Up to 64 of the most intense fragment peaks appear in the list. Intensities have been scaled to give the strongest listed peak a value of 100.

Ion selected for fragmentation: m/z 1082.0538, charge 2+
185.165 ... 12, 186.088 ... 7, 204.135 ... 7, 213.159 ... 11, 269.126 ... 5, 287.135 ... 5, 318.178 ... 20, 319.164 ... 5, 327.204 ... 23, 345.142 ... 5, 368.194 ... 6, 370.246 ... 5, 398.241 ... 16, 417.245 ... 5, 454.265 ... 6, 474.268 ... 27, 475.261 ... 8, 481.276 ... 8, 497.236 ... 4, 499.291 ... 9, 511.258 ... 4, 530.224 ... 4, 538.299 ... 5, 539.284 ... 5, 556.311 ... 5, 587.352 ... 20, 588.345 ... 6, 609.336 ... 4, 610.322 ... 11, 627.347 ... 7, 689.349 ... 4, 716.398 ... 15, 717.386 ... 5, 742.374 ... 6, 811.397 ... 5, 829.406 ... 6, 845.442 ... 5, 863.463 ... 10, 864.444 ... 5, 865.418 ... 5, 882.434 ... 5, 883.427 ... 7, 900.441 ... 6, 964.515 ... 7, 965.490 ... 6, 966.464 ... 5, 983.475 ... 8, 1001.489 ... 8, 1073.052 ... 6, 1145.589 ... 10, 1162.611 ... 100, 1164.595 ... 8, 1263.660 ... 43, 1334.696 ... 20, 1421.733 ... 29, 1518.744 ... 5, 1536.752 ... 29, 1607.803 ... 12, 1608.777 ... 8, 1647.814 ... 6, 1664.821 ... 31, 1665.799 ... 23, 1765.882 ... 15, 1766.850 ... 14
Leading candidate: VLNATGADSATPTTFELGVNGK [near certain]
Modified residues: none
Formula: C93H151N25O34
Precursor error: +3.5 ppm
Backbone bonds with an ion: 18 of 21
Assignments:
204.135,y2
318.178,y3
417.245,y4
474.268,y5
587.352,y6
716.398,y7
863.463,y8
964.515,y9
1162.611,y11
1263.660,y12
1334.696,y13
1421.733,y14
1536.752,y15
1607.803,y16
1664.821,y17
1765.882,y18
883.427,y18²⁺
213.159,b2
327.204,b3
398.241,b4
499.291,b5
556.311,b6
627.347,b7
742.374,b8
829.406,b9
900.441,b10
1001.489,b11
845.442,y8-H2O
1145.589,y11-NH3
1518.744,y15-H2O
1647.814,y17-NH3
481.276,b5-H2O
538.299,b6-H2O
539.284,b6-NH3
609.336,b7-H2O
610.322,b7-NH3
811.397,b9-H2O
882.434,b10-H2O
983.475,b11-H2O
185.165,a2
370.246,a4
1073.052,prec-H2O²⁺
186.088,internal-NA
269.126,internal-NAT-H2O
287.135,internal-NAT
345.142,internal-TGAD
689.349,internal-PTTFEL

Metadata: The peptides come from proteins digested with trypsin. The instrument in this experiment was LTQ Orbitrap Elite; ions were fragmented by HCD.